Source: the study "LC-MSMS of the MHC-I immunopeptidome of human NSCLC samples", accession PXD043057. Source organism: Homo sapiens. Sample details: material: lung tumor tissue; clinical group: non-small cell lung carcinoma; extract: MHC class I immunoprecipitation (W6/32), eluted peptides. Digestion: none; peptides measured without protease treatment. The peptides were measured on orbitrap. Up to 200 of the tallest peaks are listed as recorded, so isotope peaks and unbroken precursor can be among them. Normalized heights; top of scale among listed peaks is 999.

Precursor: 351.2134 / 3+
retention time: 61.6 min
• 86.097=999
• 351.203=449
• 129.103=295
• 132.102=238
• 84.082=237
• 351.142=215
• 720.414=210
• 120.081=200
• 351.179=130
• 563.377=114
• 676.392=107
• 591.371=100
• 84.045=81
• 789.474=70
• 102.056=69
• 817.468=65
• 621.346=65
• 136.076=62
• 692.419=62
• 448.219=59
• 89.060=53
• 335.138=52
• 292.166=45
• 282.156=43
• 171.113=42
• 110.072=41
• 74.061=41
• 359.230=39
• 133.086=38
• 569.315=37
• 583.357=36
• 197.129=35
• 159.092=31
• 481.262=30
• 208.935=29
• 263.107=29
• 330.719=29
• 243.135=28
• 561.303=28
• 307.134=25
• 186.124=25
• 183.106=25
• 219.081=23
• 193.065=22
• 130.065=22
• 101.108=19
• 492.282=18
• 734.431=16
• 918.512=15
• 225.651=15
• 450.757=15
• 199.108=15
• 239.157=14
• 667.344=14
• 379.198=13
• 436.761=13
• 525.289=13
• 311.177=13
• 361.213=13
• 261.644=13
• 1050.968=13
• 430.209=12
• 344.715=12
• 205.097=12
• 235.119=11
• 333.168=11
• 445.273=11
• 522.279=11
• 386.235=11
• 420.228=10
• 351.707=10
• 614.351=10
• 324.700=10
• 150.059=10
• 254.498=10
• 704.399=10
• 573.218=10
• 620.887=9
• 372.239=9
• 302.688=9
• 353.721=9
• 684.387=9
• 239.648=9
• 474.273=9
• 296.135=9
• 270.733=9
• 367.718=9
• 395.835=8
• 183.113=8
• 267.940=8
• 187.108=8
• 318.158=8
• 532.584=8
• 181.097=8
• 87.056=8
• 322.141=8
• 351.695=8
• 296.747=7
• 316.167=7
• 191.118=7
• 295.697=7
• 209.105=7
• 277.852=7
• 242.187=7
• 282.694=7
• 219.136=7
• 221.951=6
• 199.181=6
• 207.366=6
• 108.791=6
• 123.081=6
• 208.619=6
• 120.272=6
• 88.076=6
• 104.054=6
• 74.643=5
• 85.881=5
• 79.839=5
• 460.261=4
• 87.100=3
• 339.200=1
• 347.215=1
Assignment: IRHDVIVSI (good, 95%)
PTMs: none
Bonds covered: 5 of 8
Protein: Sister chromatid cohesion protein PDS5 homolog B (PDS5B, Q9NTI5)
Residues: 366-374
Observed mass: 1050.618 Da
Identified fragments: 132.102 [y1]; 219.136 [y2]; 522.279 [b4]; 261.644 [b4 2+]; 621.346 [b5]; 311.177 [b5 2+]; 734.431 [b6]; 367.718 [b6 2+]; 86.097 [imm(L/I)]; 110.072 [imm(H)]; 87.100 [imm(L/I) M+1]